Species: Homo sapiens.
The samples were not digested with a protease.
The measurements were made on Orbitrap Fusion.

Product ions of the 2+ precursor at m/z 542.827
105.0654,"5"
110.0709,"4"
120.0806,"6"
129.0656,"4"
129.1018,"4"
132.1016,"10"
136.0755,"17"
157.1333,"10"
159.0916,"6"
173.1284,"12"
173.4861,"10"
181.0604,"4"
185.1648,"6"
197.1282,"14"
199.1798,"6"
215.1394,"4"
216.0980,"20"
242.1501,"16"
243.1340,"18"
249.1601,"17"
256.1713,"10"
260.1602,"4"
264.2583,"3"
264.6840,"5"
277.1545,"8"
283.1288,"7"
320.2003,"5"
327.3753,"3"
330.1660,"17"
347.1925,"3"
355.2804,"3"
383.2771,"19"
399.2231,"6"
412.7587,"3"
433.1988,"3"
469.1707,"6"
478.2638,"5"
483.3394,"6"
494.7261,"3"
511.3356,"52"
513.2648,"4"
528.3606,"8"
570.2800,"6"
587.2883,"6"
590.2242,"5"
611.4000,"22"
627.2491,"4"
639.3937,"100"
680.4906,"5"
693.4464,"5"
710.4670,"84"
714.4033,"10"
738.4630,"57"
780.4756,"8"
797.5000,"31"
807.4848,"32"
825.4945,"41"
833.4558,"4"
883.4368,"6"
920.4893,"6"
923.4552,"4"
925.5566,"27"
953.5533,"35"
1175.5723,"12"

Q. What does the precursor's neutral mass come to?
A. Applying (m/z − 1.00728) × 2 yields 1083.639 Da.

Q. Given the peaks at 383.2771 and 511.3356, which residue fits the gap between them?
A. Difference 128.0585, in line with glutamine (Q) (residue mass 128.0586).

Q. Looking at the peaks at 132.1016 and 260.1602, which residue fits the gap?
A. Measured gap 128.0586 versus residue mass 128.0586: a match to glutamine (Q).

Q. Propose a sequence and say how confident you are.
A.
1. RLLQQVSQI (very strong)

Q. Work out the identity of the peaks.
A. 132.1016 = y1, 216.0980 = int SQ, 242.1501 = y2-H2O, 243.1340 = y2-NH3, 256.1713 = b4²⁺, 260.1602 = y2, 320.2003 = b5²⁺, 330.1660 = y3-NH3, 347.1925 = y3, 355.2804 = a3, 383.2771 = b3, 483.3394 = a4, 511.3356 = b4, 611.4000 = a5, 639.3937 = b5, 710.4670 = a6, 738.4630 = b6, 797.5000 = a7, 807.4848 = b7-H2O, 825.4945 = b7, 925.5566 = a8, 953.5533 = b8

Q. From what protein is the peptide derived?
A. Eukaryotic translation initiation factor 3 subunit A (EIF3A, Q14152), residues 438 to 446.